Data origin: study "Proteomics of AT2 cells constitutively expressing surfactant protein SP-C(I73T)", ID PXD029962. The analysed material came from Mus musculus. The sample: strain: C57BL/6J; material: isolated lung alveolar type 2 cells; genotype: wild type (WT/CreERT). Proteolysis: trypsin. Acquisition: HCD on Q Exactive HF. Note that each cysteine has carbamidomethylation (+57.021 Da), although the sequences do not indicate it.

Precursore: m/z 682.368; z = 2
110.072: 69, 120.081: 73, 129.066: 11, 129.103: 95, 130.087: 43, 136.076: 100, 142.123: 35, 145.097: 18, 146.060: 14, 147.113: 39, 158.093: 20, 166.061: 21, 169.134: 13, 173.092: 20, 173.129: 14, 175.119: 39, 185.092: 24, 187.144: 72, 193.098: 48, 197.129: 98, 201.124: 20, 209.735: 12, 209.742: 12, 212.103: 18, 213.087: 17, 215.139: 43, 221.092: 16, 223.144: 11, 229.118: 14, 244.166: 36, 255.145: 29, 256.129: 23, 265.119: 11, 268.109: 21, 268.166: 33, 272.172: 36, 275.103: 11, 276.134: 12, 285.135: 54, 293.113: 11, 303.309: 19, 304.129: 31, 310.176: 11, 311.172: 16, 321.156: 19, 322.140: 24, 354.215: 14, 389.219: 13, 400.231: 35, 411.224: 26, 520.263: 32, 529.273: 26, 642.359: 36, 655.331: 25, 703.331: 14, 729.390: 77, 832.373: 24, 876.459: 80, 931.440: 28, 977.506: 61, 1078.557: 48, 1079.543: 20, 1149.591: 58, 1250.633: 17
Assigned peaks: 175.119 (y_1); 272.172 (y_2); 400.231 (y_3); 529.273 (y_4); 642.359 (y_5); 729.390 (y_6); 876.459 (y_7); 977.506 (y_8); 1078.557 (y_9); 1149.591 (y_10); 1250.633 (y_11); 215.139 (b_2); 158.093 (y_1-NH3); 255.145 (y_2-NH3); 197.129 (b_2-H2O); 268.166 (b_3-H2O); 187.144 (a_2); 145.097 (internal-TA-CO); 173.092 (internal-TA); 173.129 (internal-SL-CO); 201.124 (internal-SL); 120.081 (imm F)
Candidates, best first:
  ITATTFSLEQPR (confidence 99%)
Matched intensity: 46%
Taxon: Mus musculus
Stretches of unproven order: none
Further peaks fit a co-eluting peptide: GYTLVEYETYK, 2+, precursor 683.33. Ions: 147.113 (y_1); 221.092 (b_2); 310.176 (y_2); 322.140 (b_3); 411.224 (y_3); 703.331 (y_5); 832.373 (y_6); 931.440 (y_7)